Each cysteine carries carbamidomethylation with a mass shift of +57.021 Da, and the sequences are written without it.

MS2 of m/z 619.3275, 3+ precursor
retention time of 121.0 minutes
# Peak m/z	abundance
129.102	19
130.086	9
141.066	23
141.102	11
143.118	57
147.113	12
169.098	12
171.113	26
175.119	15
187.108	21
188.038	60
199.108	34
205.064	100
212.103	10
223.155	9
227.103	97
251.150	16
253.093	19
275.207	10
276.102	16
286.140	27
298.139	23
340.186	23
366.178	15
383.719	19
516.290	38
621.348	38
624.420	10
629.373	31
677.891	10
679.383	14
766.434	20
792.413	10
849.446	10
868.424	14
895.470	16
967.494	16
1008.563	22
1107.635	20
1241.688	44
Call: GM[+15.9949]APELPEDLYHLVKK
Posterior probability: 90%
Lower-ranked matches: -
Molecular formula: C84H134N20O25S | Theoretical neutral mass: 1854.9550 Da | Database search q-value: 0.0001 | Protein match: Small ribosomal subunit protein uS15 (rps-13, P51404) | Measured neutral mass: 1854.961 Da
Labelled peaks: 129.102 [y1-H2O], 130.086 [y1-NH3], 141.066 [b2-CH4SO], 147.113 [y1], 205.064 [b2], 212.103 [b3-CH4SO], 275.207 [y2], 276.102 [b3], 298.139 [int APE], 340.186 [int PEL], 621.348 [y10²⁺], 624.420 [y5], 677.891 [y11²⁺], 1241.688 [y10]
Likely co-fragmented peptide: GLDVDHLVIEHINVQR (3+, m/z 619.67): 171.113 [b2], 175.119 [y1], 286.140 [b3], 516.290 [y4], 629.373 [y5], 766.434 [y6], 849.446 [b8], 895.470 [y7], 1008.563 [y8]

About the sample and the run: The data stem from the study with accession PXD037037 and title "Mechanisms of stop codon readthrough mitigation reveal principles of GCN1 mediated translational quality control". The study's record names Caenorhabditis elegans and Homo sapiens. The protease used was trypsin. Acquisition: HCD on Q Exactive HF.